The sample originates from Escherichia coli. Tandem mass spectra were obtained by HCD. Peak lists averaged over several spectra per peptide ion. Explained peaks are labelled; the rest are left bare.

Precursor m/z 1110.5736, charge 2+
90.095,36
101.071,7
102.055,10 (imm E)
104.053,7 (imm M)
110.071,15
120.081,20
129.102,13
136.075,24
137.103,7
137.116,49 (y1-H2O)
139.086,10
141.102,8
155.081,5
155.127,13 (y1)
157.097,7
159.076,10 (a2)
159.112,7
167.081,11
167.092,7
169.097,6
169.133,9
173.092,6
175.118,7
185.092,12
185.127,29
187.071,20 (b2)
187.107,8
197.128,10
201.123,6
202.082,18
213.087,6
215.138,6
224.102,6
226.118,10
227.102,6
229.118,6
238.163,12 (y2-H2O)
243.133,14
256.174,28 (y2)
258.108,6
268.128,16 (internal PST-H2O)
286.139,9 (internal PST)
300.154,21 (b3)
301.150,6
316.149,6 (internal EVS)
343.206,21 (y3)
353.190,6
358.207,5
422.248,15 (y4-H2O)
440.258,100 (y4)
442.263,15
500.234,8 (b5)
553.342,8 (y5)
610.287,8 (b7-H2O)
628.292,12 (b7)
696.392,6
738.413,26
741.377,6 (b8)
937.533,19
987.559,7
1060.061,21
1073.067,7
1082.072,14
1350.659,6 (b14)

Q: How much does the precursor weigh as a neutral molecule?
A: From (m/z − 1.00728) × 2 we get 2219.133 Da.

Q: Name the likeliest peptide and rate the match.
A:
1. DALEAAGLK[+8.0142]ADSAEVSMIPSTK[+8.0142]	near certain, 99%

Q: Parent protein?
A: Probable transcriptional regulatory protein YebC (yebC, P0A8A0), residues 184 to 205.

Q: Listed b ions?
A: b2, b3, b5, b7, b8 and b14.